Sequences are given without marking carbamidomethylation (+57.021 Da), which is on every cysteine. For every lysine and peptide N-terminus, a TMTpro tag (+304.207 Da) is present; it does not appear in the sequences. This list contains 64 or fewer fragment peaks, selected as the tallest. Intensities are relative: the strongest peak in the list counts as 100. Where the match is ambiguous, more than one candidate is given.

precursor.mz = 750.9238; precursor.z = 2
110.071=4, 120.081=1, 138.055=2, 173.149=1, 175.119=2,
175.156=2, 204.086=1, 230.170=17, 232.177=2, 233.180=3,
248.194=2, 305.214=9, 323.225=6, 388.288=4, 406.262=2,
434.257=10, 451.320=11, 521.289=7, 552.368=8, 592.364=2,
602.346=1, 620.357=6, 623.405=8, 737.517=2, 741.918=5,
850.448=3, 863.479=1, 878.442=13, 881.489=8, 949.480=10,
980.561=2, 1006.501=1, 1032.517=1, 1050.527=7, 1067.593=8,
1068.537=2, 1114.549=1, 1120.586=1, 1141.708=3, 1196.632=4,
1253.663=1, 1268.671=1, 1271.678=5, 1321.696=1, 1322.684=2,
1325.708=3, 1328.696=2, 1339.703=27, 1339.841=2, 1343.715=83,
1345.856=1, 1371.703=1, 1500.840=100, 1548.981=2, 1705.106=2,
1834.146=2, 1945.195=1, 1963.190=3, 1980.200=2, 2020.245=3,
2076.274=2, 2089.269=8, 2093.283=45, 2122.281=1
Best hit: ESVEEATK, confident
Mods: only the fixed ones; Chemical formula: C52[13C]14H111N11[15N]4O23; Calculated mass: 1499.8328 Da; Explained intensity: 46%; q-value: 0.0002; Source protein: Cingulin-like 1 (Cgnl1, A0ABK0LKA5); Species: Rattus norvegicus; Neutral mass: 1499.833 Da; Residues whose order the peaks leave open: none
Matched peaks:
m/z 305.21: whole tag
m/z 406.26: a1
m/z 434.26: b1
m/z 451.32: y1
m/z 521.29: b2
m/z 552.37: y2
m/z 592.36: a3
m/z 602.35: b3-H2O
m/z 620.36: b3
m/z 623.41: y3
m/z 741.92: precursor-H2O++
m/z 850.45: a5
m/z 863.48: y5-H2O
m/z 878.44: b5
m/z 881.49: y5
m/z 949.48: b6
m/z 980.56: y6
m/z 1032.52: b7-H2O
m/z 1050.53: b7
m/z 1067.59: y7
m/z 1500.84: precursor

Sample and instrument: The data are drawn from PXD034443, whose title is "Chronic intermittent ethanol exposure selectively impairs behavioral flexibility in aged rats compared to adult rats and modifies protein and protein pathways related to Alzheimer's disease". The sample analysed here came from Rattus norvegicus. Protein digestion was performed with trypsin. Note that the instrument was Q Exactive HF.